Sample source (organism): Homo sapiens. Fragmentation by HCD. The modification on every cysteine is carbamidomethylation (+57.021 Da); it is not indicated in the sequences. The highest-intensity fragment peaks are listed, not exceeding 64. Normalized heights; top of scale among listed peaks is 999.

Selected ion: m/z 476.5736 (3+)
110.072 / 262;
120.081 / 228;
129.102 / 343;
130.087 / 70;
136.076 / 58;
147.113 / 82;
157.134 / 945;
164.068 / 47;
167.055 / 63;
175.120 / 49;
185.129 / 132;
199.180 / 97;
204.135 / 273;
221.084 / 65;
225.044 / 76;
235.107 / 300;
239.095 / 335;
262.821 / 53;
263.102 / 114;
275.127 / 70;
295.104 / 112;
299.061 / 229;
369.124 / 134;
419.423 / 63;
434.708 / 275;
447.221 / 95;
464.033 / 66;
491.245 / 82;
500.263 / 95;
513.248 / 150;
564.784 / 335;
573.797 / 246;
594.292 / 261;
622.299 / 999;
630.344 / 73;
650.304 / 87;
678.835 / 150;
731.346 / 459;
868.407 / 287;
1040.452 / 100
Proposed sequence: ALDFIHHFNEGK
ID confidence: very strong
Formula: C66H94N18O18
Monoisotopic mass: 1426.6993 Da
Cleavages seen: 10 of 11
From protein: Aspartoacylase (ASPA, P45381)
Protein positions: 202-213
Observed mass: 1426.699 Da
Residues whose order the peaks leave open: N9-E10
Peaks accounted for: 147.113 (y1); 204.135 (y2); 594.292 (y5); 731.346 (y6); 868.407 (y7); 434.708 (y7++); 564.784 (y9++); 622.299 (y10++); 678.835 (y11++); 185.129 (b2); 447.221 (b4); 491.245 (b8++); 129.102 (y1-H2O); 130.087 (y1-NH3); 157.134 (a2); 235.107 (int. DF-CO); 263.102 (int. DF); 275.127 (int. HH); 513.248 (int. DFIH); 110.072 (imm. H); 120.081 (imm. F)